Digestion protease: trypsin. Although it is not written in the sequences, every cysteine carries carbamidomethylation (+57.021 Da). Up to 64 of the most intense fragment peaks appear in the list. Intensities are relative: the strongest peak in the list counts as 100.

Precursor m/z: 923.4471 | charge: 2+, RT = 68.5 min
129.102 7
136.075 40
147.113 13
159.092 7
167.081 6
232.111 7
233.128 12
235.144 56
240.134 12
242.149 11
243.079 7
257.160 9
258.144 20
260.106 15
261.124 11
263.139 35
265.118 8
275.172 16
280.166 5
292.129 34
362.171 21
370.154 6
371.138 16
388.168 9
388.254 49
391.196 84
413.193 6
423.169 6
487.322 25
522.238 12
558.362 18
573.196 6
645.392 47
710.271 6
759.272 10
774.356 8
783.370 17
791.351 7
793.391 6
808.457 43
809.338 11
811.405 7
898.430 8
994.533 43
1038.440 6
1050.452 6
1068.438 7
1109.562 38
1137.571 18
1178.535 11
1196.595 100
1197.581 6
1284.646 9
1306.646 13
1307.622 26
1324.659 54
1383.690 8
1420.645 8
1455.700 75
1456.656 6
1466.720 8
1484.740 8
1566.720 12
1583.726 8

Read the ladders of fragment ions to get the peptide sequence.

Charge 2+ and m/z 923.4471 put the neutral mass of the precursor at 1844.880 Da.

y series, C-terminal residue first, counted from water plus a proton (19.018):
y1 147.113: +128.095 = K
y2 275.172: +128.059 = Q
y3 388.254: +113.082 = L/I
y4 487.322: +99.068 = V
y5 558.362: +71.040 = A
y6 645.392: +87.030 = S
y7 808.457: +163.065 = Y
y8 994.533: +186.076 = W
y9 1109.562: +115.029 = D
y10 1196.595: +87.033 = S
y11 1324.659: +128.064 = Q
y12 1455.700: +131.041 = M
From: last y ion; to: whole peptide (MH+); difference: 390.19 = an unassigned stretch

From a start of one proton (1.007), the b ions read from the N-terminal end:
b2 263.139: +262.132 = tentatively V + Y, order unknown
b3 391.196: +128.057 = Q
b4 522.238: +131.042 = M
b ion 1038.440: +516.202 = an unassigned stretch

So far the sequence reads <gap 262.132>QMQSDWYSAVLQK, with masses in place of the unread parts. Any L could be I.

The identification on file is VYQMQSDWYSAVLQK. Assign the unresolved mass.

VY accounts for the 262.132 gap (calc. 262.132).
Its calculated mass is 1844.877 Da, and the precursor gives 1844.880.

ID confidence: high, 99%
Fragment annotation: 1196.60 = y10, 391.20 = b3, 1455.70 = y12, 235.14 = a2, 1324.66 = y11, 388.25 = y3, 645.39 = y6, 994.53 = y8, 808.46 = y7, 136.08 = imm(Y), 1109.56 = y9, 263.14 = b2, 292.13 = int(YQ), 1307.62 = y11-NH3, 487.32 = y4, 258.14 = y2-NH3, 558.36 = y5, 783.37 = y13-H2O(2+), 275.17 = y2, 260.11 = int(QM), 147.11 = y1, 1306.65 = y11-H2O, 522.24 = b4, 1566.72 = y13-NH3, 242.15 = int(LQ), 257.16 = y2-H2O, 388.17 = int(QMQ), 129.10 = y1-H2O, 159.09 = imm(W), 232.11 = int(QM-CO), 1038.44 = b8, 423.17 = int(YQM)